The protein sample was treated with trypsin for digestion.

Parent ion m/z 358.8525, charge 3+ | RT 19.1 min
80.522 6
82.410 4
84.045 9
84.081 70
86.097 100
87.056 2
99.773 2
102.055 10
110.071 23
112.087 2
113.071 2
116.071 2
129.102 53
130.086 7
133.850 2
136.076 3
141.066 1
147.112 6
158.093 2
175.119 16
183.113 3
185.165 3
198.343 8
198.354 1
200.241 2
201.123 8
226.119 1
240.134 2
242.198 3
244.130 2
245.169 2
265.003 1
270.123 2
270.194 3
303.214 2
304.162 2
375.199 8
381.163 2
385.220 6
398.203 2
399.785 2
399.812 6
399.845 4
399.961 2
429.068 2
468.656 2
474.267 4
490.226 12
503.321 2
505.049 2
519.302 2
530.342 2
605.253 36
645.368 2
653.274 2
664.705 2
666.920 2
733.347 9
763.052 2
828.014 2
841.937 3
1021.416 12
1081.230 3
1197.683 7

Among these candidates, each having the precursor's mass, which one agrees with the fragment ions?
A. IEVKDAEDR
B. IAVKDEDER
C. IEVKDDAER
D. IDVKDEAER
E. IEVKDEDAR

Best fit: C

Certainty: firm, 99%
Fragment ions: {"84.045": "E-H2O immonium", "84.081": "K-NH3 immonium", "86.097": "L/I immonium", "102.055": "E immonium", "112.087": "R-NH3 immonium", "158.093": "y1-NH3", "175.119": "y1", "304.162": "y2", "375.199": "y3", "490.226": "y4", "605.253": "y5", "733.347": "y6"}